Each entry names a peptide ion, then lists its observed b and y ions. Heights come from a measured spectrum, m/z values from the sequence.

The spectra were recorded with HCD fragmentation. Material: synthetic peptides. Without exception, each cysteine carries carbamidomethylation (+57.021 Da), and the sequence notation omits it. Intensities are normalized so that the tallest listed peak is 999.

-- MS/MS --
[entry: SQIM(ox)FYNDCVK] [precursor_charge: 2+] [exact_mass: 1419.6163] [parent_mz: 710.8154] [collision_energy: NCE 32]
mz[147.113] = 80 [y1], mz[216.098] = 999 [b2], mz[246.181] = 40 [y2], mz[329.182] = 200 [b3], mz[406.212] = 160 [y3], mz[476.217] = 70 [b4],
mz[521.239] = 110 [y4], mz[546.728] = 40 [y8++], mz[603.270] = 30 [y9++], mz[623.286] = 20 [b5], mz[635.282] = 210 [y5], mz[798.345] = 280 [y6],
mz[945.413] = 460 [y7], mz[1092.449] = 210 [y8], mz[1205.533] = 100 [y9]

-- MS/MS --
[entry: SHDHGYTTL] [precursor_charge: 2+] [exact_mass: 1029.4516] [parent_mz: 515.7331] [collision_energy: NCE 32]
mz[132.102] = 670 [y1], mz[225.098] = 486 [b2], mz[233.150] = 999 [y2], mz[239.096] = 53 [b4++], mz[267.606] = 131 [b5++], mz[334.197] = 53 [y3],
mz[340.125] = 250 [b3], mz[349.138] = 447 [b6++], mz[399.662] = 434 [b7++], mz[450.186] = 171 [b8++], mz[472.217] = 39 [y8++], mz[477.184] = 368 [b4],
mz[534.206] = 762 [b5], mz[697.269] = 907 [b6], mz[798.317] = 342 [b7], mz[806.368] = 66 [y7], mz[899.364] = 105 [b8]

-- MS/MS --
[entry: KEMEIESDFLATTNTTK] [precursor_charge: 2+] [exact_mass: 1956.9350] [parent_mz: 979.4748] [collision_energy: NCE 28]
mz[147.113] = 80 [y1], mz[248.160] = 180 [y2], mz[258.145] = 180 [b2], mz[349.208] = 160 [y3], mz[389.185] = 160 [b3], mz[463.251] = 240 [y4],
mz[518.228] = 390 [b4], mz[564.299] = 280 [y5], mz[631.312] = 699 [b5], mz[665.346] = 529 [y6], mz[736.384] = 599 [y7], mz[760.355] = 490 [b6],
mz[847.387] = 260 [b7], mz[849.468] = 270 [y8], mz[855.898] = 130 [b15++], mz[915.427] = 150 [y16++], mz[962.414] = 519 [b8], mz[996.536] = 480 [y9],
mz[1109.482] = 250 [b9], mz[1111.563] = 270 [y10], mz[1198.595] = 829 [y11], mz[1222.566] = 410 [b10], mz[1293.603] = 330 [b11], mz[1327.638] = 999 [y12],
mz[1394.651] = 70 [b12], mz[1440.722] = 440 [y13], mz[1569.764] = 70 [y14], mz[1700.805] = 80 [y15]

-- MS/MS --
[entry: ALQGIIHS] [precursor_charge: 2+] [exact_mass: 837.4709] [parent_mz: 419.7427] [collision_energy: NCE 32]
mz[185.128] = 442 [b2], mz[243.109] = 63 [y2], mz[263.653] = 32 [y5++], mz[313.187] = 21 [b3], mz[327.682] = 32 [y6++], mz[356.193] = 999 [y3],
mz[370.208] = 32 [b4], mz[384.224] = 32 [y7++], mz[469.277] = 105 [y4], mz[526.298] = 515 [y5], mz[654.357] = 358 [y6], mz[767.441] = 53 [y7]

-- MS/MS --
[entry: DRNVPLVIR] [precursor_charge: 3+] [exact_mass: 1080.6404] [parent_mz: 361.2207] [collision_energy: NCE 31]
mz[175.119] = 569 [y1], mz[194.139] = 10 [y3++], mz[272.135] = 170 [b2], mz[288.203] = 280 [y2], mz[291.653] = 40 [b5++], mz[299.208] = 140 [y5++],
mz[386.178] = 899 [b3], mz[387.271] = 949 [y3], mz[485.247] = 999 [b4], mz[500.355] = 599 [y4], mz[597.408] = 470 [y5], mz[695.383] = 90 [b6]

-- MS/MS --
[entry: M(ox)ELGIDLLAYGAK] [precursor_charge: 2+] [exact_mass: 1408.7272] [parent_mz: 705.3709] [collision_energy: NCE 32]
mz[147.113] = 100 [y1], mz[218.150] = 70 [y2], mz[275.171] = 360 [y3], mz[277.085] = 999 [b2], mz[390.169] = 929 [b3], mz[438.235] = 579 [y4],
mz[447.191] = 180 [b4], mz[509.272] = 500 [y5], mz[560.275] = 30 [b5], mz[622.356] = 240 [y6], mz[675.302] = 30 [b6], mz[735.440] = 220 [y7],
mz[788.386] = 10 [b7], mz[850.467] = 539 [y8], mz[963.551] = 170 [y9], mz[1020.572] = 889 [y10], mz[1133.656] = 380 [y11], mz[1262.699] = 50 [y12]

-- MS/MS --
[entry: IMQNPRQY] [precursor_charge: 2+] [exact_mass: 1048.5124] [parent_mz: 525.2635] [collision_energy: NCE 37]
mz[182.081] = 270 [y1], mz[245.132] = 80 [b2], mz[282.150] = 30 [y4++], mz[310.140] = 40 [y2], mz[373.190] = 40 [b3], mz[466.241] = 60 [y3],
mz[563.294] = 799 [y4], mz[677.337] = 639 [y5], mz[740.387] = 30 [b6], mz[805.395] = 999 [y6], mz[936.436] = 549 [y7]

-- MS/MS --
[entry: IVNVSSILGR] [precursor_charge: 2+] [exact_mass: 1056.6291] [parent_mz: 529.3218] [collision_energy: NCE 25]
mz[213.160] = 400 [b2], mz[232.140] = 60 [y2], mz[327.203] = 320 [b3], mz[345.224] = 50 [y3], mz[423.246] = 50 [y8++], mz[426.271] = 100 [b4],
mz[458.309] = 50 [y4], mz[472.780] = 50 [y9++], mz[513.303] = 30 [b5], mz[545.341] = 160 [y5], mz[632.373] = 729 [y6], mz[731.441] = 210 [y7],
mz[845.484] = 999 [y8], mz[944.552] = 80 [y9]

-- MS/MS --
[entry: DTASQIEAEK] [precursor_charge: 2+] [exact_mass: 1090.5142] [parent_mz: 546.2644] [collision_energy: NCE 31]
mz[147.113] = 110 [y1], mz[217.082] = 400 [b2], mz[276.155] = 70 [y2], mz[288.119] = 60 [b3], mz[347.193] = 250 [y3], mz[359.193] = 10 [y6++],
mz[375.151] = 50 [b4], mz[402.709] = 40 [y7++], mz[438.227] = 10 [y8++], mz[476.235] = 290 [y4], mz[503.210] = 30 [b5], mz[589.319] = 410 [y5],
mz[717.378] = 270 [y6], mz[745.336] = 70 [b7], mz[804.410] = 999 [y7], mz[875.447] = 929 [y8]

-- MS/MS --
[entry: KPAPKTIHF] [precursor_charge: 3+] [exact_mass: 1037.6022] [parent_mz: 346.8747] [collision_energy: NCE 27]
mz[166.086] = 420 [y1], mz[226.155] = 340 [b2], mz[259.142] = 50 [y4++], mz[297.192] = 160 [b3], mz[303.145] = 809 [y2], mz[323.190] = 10 [y5++],
mz[371.716] = 889 [y6++], mz[394.245] = 100 [b4], mz[407.235] = 240 [y7++], mz[416.229] = 230 [y3], mz[437.269] = 40 [b8++], mz[455.761] = 999 [y8++],
mz[517.277] = 440 [y4], mz[522.340] = 30 [b5], mz[645.372] = 140 [y5], mz[742.425] = 969 [y6], mz[813.462] = 140 [y7]